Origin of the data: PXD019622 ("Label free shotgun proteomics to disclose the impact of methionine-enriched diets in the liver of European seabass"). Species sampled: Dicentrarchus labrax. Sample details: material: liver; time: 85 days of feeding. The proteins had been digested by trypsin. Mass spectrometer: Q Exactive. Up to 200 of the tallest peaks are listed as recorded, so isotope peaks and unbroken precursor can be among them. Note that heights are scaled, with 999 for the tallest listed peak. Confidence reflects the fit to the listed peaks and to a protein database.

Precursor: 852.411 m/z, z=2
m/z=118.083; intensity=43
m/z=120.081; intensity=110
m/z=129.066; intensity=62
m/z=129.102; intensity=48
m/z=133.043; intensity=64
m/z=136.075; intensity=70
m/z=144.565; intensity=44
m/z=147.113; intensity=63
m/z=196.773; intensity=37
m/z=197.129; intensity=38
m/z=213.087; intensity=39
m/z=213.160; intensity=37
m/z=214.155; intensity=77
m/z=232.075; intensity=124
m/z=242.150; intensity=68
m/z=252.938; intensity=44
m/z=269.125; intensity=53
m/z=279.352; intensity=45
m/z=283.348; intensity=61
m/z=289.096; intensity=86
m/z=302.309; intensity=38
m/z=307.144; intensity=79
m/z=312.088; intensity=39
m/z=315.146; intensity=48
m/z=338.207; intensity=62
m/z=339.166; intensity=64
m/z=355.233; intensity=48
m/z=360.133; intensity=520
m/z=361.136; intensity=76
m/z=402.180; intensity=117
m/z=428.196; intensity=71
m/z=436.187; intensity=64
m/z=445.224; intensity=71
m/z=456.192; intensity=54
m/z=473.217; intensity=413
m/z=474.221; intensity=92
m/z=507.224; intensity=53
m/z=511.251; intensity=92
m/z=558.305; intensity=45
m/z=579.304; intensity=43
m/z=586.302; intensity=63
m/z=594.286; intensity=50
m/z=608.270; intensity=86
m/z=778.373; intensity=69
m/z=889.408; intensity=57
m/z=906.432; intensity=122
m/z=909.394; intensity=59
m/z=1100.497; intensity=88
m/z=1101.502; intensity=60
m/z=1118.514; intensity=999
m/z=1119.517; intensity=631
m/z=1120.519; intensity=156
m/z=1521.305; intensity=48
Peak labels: 1118.514 [y10] | 1119.517 [y10 M+1] | 360.133 [b3] | 473.217 [b4] | 1120.519 [y10 M+2] | 232.075 [b2] | 906.432 [y8] | 402.180 [int. C[+57.0215]QL] | 474.221 [b4 M+1] | 511.251 [int. PDQGL] | 1100.497 [y10-18] | 289.096 [int. C[+57.0215]Q] | 608.270 [y5] | 307.144 [y2] | 214.155 [int. QL-28] | 361.136 [b3 M+1] | 445.224 [a4] | 778.373 [y7] | 242.150 [int. QL] | 436.187 [y3] | 133.043 [C(cam) immonium] | 586.302 [b5] | 147.113 [y1] | 1101.502 [y10-18 M+1] | 889.408 [y8-17] | 456.192 [b4-17] | 507.224 [y4] | 129.102 [y1-18] | 355.233 [int. QLI] | 558.305 [a5] | 213.087 [int. PD]
Call: AC[+57.0215]QLIPDQGLTAEC[+57.0215]K
ID confidence: 0.99
Modifications: carbamidomethylation on C2 and carbamidomethylation on C14
Molecular formula: C70H118N20O25S2
Backbone bonds with an ion: 11 of 14
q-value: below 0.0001